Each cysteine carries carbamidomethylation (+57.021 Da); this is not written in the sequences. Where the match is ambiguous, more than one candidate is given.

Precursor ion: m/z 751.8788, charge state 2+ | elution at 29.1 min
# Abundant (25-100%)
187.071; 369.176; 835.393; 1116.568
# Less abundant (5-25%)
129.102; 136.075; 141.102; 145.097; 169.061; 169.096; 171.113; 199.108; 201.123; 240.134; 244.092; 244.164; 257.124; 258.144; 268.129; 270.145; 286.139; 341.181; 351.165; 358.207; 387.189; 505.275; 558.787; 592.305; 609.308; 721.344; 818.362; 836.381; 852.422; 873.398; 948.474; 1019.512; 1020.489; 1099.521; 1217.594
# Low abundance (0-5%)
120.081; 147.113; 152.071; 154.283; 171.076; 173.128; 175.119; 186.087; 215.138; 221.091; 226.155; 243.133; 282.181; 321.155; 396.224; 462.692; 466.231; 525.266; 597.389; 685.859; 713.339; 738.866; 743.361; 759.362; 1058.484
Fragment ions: 147.11 y1, 244.16 y2, 358.21 y3, 505.28 y4, 592.31 y5, 721.34 y6, 835.39 y7, 948.47 y8, 1019.51 y9, 1116.57 y10, 558.79 y10(2+), 609.31 y11(2+), 187.07 b2, 286.14 b3, 387.19 b4, 129.10 y1-18, 226.16 y2-18, 341.18 y3-17, 818.36 y7-17, 169.06 b2-18, 268.13 b3-18, 369.18 b4-18, 466.23 b5-18, 258.14 a3, 743.36 precursor-17(2+), 141.10 internal PA-28, 169.10 internal PA, 171.11 internal TP-28, 173.13 internal VT-28, 199.11 internal TP, 201.12 internal VT, 244.09 internal NE, 270.15 internal TPA, 282.18 internal PAI, 396.22 internal PAIN, 525.27 internal PAINE, 120.08 immonium F
Potential peptides:
1) EGVTPAINESFNPK 0.99
Elemental formula: C66H103N17O23; Intensity explained: 76%; Cleavages seen: 12 of 13; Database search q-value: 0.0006; Neutral mass: 1501.743 Da; Order not shown by the fragments: E1-G2

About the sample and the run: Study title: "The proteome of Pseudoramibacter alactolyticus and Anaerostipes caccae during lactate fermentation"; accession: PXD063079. Organisms in this study: Anaerostipes caccae and Pseudoramibacter alactolyticus. The sample: material: cells; time: mid-exponential phase. Enzyme used for proteolysis: trypsin. Instrument = Q Exactive; fragmentation = HCD.